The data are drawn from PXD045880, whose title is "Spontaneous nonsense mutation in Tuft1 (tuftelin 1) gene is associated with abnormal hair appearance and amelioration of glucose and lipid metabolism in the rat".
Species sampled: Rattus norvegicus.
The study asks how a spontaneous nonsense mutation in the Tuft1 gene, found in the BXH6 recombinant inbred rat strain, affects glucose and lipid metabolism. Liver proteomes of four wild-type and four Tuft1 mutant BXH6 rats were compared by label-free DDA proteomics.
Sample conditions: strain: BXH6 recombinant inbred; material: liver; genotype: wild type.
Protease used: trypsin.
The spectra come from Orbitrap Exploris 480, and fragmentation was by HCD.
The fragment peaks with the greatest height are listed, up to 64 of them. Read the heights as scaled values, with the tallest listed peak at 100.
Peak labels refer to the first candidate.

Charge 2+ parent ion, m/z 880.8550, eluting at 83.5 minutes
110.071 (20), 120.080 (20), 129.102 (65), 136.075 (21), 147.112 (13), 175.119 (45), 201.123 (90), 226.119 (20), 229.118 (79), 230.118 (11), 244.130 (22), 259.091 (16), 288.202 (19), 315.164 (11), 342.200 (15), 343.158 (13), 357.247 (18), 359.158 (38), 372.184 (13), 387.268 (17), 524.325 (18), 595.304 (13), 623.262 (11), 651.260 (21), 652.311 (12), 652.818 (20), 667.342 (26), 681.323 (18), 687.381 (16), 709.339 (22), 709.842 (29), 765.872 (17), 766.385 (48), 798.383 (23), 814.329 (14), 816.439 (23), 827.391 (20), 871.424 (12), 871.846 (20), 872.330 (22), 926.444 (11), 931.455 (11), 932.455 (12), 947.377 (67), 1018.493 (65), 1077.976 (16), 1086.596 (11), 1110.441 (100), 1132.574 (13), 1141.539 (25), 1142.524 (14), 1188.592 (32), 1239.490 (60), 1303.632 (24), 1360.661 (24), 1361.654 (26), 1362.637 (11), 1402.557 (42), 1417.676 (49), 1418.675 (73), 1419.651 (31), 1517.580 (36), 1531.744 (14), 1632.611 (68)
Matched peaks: [(175.119, "y1 +R"), (288.202, "y2 +L"), (667.342, "y5 +SEY"), (798.383, "y6 +M"), (947.377, "y7 +C[Methylthio]"), (1110.441, "y8 +Y"), (1239.490, "y9 +E"), (1402.557, "y10 +Y"), (1517.580, "y11 +D"), (1632.611, "y12 +D"), (244.130, "b2 +KD"), (359.158, "b3 +D"), (651.260, "b5 +YE"), (814.329, "b6 +Y"), (226.119, "b2-H2O"), (871.846, "prec-H2O^2+"), (872.330, "prec-NH3^2+"), (136.075, "imm. Y")]
Likeliest peptide: KDDYEYC[Methylthio]MSEYLR 99%
Modified residues: methylthio (MMTS) blocking on C7 | Calculated monoisotopic mass: 1759.6892 Da | Cleavages seen: 10 of 12 | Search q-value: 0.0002 | Source protein: Geranylgeranyl transferase type-2 subunit beta (Rabggtb, Q08603) | Protein's organism: Rattus norvegicus